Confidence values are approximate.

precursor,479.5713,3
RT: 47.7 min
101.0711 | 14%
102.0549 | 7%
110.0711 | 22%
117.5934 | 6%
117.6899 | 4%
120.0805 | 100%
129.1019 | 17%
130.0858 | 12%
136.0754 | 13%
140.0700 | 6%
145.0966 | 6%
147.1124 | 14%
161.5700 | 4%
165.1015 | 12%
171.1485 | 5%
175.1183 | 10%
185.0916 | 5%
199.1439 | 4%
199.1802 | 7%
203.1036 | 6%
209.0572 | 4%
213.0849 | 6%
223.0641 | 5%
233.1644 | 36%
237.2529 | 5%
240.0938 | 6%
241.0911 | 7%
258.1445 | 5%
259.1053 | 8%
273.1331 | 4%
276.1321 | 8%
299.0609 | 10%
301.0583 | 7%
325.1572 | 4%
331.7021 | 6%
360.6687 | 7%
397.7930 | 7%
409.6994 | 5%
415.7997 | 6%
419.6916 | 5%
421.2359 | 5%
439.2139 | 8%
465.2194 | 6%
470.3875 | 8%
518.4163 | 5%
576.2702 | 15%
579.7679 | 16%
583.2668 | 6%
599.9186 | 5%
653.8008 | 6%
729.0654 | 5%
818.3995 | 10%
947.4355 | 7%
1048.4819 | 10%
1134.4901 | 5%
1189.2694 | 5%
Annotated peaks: y1 +K at 147.11; y3 +YE at 439.21; y4 +H at 576.27; y6 +LE at 818.40; y6++ at 409.70; y7 +E at 947.44; y8 +T at 1048.48; y1-H2O at 129.10; y1-NH3 at 130.09; y2-H2O at 258.14; y7-H2O++ at 465.22; y9-H2O++ at 579.77; a2 at 233.16; FQ internal at 276.13; immonium Q at 101.07; immonium E at 102.05; immonium H at 110.07; immonium F at 120.08; immonium Y at 136.08
Top hit: LFQTELEHYEK [99%]
Molecular formula: C66H97N15O21 | Calculated monoisotopic mass: 1435.6983 Da | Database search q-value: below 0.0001 | From protein: Proteasome subunit beta (prcB, A0A0K2GG69) | Taxon: Nitrospira moscoviensis | Precursor neutral mass: 1435.692 Da

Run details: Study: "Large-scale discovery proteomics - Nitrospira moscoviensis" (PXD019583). The sample is from Nitrospira moscoviensis. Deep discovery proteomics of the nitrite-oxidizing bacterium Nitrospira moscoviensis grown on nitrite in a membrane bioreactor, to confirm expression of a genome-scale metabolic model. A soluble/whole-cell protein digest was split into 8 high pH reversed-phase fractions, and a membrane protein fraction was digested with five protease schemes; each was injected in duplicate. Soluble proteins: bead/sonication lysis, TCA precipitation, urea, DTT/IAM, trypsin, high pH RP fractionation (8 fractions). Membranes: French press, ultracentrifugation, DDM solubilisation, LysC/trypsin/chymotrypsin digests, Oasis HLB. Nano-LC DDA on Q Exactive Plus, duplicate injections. Conditions of this sample: run type: fraction series; strain: M-1; genome: NZ_CP011801.1; material: cells; medium: NOB mineral salts medium with nitrite; setting: membrane bioreactor, steady state; extract: soluble protein fraction, high pH reversed-phase fractionated; fraction: high pH fraction 8. Proteins were digested with trypsin.